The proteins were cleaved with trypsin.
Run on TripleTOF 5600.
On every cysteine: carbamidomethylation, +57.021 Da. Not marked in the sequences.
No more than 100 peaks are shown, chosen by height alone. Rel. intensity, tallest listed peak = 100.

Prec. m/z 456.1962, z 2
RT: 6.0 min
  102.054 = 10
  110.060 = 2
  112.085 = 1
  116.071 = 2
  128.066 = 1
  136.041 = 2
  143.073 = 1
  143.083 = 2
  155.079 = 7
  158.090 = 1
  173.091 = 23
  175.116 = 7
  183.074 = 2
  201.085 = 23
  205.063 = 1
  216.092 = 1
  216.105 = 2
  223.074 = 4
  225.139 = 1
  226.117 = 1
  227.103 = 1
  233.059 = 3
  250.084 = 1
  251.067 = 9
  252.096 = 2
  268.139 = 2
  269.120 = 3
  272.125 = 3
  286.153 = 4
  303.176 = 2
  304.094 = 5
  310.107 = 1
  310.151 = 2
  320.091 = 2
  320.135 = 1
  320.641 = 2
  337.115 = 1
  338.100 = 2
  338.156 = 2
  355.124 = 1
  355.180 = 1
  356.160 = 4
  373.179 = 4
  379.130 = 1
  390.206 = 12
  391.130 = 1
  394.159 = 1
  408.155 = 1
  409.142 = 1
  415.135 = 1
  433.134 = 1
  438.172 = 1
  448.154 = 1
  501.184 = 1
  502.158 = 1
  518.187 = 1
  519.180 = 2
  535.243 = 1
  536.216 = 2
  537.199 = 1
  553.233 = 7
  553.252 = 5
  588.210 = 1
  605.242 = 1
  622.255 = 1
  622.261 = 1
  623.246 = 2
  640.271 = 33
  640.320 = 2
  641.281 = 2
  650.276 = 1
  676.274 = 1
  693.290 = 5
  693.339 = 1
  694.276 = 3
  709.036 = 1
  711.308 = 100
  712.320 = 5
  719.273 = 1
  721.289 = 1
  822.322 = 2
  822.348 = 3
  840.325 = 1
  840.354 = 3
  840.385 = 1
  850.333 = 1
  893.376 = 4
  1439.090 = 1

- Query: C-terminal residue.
  Arginine, symbol R.

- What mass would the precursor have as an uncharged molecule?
  It comes to 910.378 Da, via (m/z − 1.00728) × 2.

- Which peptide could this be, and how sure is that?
  #1 AEASM(diox)SQR - 0.90

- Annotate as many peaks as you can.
  711.308 y6 | 640.271 y5 | 173.091 a2 | 201.085 b2 | 390.206 y3 | 102.054 Imm-E | 251.067 int SM(diox) | 175.116 y1 | 553.233 y4 | 693.290 y6-H2O | 356.160 y6++ | 223.074 int SM(diox)-CO | 373.179 y3-NH3 | 286.153 y2-NH3 | 840.354 y7 | 272.125 b3 | 694.276 y6-NH3 | 233.059 int SM(diox)-H2O | 822.348 y7-H2O | 303.176 y2 | 320.091 int SM(diox)S-H2O | 623.246 y5-NH3 | 320.641 y5++ | 536.216 y4-NH3 | 338.100 int SM(diox)S | 183.074 b2-H2O | 158.090 y1-NH3 | 622.255 y5-H2O | 409.142 int ASM(diox)S | 379.130 int M(diox)SQ | 719.273 b7-H2O

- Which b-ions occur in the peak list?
  b2 and b3.

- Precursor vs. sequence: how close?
  Calculation gives m/z 456.1980, hence an error of -3.9 ppm.

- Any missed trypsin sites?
  None present.

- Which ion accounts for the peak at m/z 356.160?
  Ion y6++ is the peak at m/z 356.160: the last 6 residues (ASMSQR), charge 2+.